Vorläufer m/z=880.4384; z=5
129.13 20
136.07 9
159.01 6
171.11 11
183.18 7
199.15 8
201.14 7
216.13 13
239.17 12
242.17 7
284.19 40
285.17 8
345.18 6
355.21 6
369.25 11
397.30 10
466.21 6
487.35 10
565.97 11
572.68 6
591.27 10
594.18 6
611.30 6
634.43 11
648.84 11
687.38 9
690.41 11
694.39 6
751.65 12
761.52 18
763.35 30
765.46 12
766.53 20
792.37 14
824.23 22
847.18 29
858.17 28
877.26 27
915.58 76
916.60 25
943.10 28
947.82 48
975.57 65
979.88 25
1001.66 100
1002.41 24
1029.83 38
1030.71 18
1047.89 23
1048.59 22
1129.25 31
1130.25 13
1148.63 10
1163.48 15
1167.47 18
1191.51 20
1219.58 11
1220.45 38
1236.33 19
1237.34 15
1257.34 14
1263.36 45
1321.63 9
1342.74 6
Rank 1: LGLLSQESADGYSHLREAPADEDIDTLKQDLQKAVEESAR (confidence 0.99)
Modifications: none | Chemical formula: C186H301N53O70 | Backbone bonds with an ion: 15 of 39 | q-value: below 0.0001 | Source protein: Ankycorbin (Rai14, Q9EP71) | Location: 509-548 | Taxon: Mus musculus | Neutral mass: 4397.156 Da | Stretches of unproven order: L1-G2, S5-A9, G11-S13, H14-A18, D21-L27, Q29-D30, L31-K33, E36-R40
Peak labels:
136.07 → Y immonium
171.11 → b2
284.19 → b3
369.25 → a4
397.30 → b4
466.21 → b5-H2O
565.97 → y10++
591.27 → y5
594.18 → b6-H2O
687.38 → y12++
690.41 → y6
751.65 → y13++
761.52 → y7
792.37 → y21+++
1048.59 → b20++
1129.25 → y30+++
1167.47 → y31+++
1236.33 → y22++
1263.36 → y34+++ or y23-NH3++
1321.63 → b13

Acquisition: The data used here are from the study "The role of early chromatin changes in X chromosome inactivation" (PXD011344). The sample analysed here came from Mus musculus. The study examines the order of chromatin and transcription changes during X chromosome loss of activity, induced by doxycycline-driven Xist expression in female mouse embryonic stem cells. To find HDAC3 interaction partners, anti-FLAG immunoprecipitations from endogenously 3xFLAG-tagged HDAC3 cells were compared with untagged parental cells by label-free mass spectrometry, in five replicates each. Recorded for this sample: strain: TX1072 female embryonic stem cell line or derived clone; material: embryonic stem cell nuclear extract; extract: anti-FLAG immunoprecipitation, on-bead digest. Cleaved with trypsin. Run on Orbitrap Fusion, fragmented with HCD. Low-resolution MS/MS; allow 0.5 m/z on fragment masses.